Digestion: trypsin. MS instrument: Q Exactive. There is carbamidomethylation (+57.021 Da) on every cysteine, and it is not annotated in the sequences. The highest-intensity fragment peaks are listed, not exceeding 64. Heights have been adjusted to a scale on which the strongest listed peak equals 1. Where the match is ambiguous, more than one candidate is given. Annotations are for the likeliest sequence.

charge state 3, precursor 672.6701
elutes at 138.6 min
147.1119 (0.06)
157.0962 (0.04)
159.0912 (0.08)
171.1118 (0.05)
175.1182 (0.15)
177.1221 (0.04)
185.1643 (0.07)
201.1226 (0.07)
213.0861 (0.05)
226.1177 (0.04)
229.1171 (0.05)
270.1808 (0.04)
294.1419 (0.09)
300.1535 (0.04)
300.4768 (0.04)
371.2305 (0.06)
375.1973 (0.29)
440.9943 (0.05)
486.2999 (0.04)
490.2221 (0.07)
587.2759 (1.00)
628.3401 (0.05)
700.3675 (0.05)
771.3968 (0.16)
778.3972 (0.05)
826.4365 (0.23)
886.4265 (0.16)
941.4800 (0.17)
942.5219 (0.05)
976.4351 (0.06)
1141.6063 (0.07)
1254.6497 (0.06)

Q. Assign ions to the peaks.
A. 175.1182: y1+ +R; 375.1973: y3+ +AE; 490.2221: y4+ +D; 587.2759: y5+ +P; 294.1419: y5++; 700.3675: y6+ +L; 771.3968: y7+ +A; 886.4265: y8+ +D; 157.0962: b2+ +GV; 270.1808: b3+ +L; 371.2305: b4+ +T; 201.1226: int. LD-CO; 213.0861: int. PD; 229.1171: int. LD; 300.1535: int. ALD

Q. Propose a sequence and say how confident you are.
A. GVLTGPEYEALDALPDAER
Chance of being right: 99%

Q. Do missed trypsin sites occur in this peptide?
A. No, none.

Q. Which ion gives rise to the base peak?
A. The peak at m/z 587.2759 is y5+: the last 5 residues (PDAER), charge 1+.

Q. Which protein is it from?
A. Nucleolar protein 3 (Nol3, Q62881, Rattus norvegicus), residues 38 to 56; it is shared, with other genes numbering 3.

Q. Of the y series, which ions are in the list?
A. y1, y3, y4, y5, y6, y7 and y8.